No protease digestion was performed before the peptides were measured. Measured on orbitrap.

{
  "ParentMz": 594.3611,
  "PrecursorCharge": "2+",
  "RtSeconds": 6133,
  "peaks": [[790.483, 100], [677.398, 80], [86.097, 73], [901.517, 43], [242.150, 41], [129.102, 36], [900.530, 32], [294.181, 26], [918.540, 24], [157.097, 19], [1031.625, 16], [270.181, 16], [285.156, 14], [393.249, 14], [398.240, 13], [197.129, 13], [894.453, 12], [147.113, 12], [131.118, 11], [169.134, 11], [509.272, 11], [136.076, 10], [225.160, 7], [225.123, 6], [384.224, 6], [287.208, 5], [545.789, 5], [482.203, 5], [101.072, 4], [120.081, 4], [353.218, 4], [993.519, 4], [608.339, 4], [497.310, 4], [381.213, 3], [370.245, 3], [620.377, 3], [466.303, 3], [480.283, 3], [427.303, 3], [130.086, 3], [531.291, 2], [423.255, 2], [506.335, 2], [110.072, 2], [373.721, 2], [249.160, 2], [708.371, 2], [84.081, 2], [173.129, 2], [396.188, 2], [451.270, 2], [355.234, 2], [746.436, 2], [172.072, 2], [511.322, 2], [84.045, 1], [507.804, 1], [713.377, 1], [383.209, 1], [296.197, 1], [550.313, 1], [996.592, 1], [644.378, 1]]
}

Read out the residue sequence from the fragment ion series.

The precursor ion (m/z 594.3611, charge 2+) has a neutral mass of 1186.708 Da.

The y series goes from the C-terminus, and its starting value is water plus a proton (19.018):
y1 147.113: +128.095 = K
y2 294.181: +147.068 = F
y3 393.249: +99.068 = V
y4 506.335: +113.086 = L/I
y5 620.377: +114.042 = N
y6 677.398: +57.021 = G
y7 790.483: +113.085 = L/I
y8 918.540: +128.057 = Q
y9 1031.625: +113.085 = L/I
From: last y ion; to: whole peptide (MH+); difference: 156.09 = a gap (could be R, or G + V, in either order)

For the b series, read from the N-terminus and start from a proton (1.007):
b? 157.097: +156.090 = a gap (could be R, or G + V, in either order)
b? 270.181: +113.084 = L/I
b? 398.240: +128.059 = Q
b? 511.322: +113.082 = L/I

Together the steps give (156.090 Da)LQLGNLVFK, with each open stretch written as its mass. L is written for L/I.

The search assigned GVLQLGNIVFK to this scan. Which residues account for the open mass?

The gap of 156.090 is GV, calculated 156.090.
Peptide mass: 1186.707 Da (calculated).

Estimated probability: 0.99
Fragment assignments: 84.045 immonium Q-17, 84.081 immonium K-17, 86.097 immonium L/I, 101.072 immonium Q, 120.081 immonium F, 129.102 a2, 130.086 y1-17, 147.113 y1, 157.097 b2, 172.072 int(GN), 242.150 int(LQ), 270.181 b3, 285.156 int(LGN), 294.181 y2, 355.234 int(LQL), 370.245 a4, 381.213 b4-17, 384.224 int(GNIV), 393.249 y3, 398.240 b4, 506.335 y4, 507.804 y9-17^2, 511.322 b5, 620.377 y5, 677.398 y6, 790.483 y7, 901.517 y8-17, 918.540 y8, 1031.625 y9
Apparently also in the isolation window: VPVWIIHYY (2+), giving 197.129 b2, 296.197 b3, 482.203 y3, 708.371 y5, 894.453 y6, 993.519 y7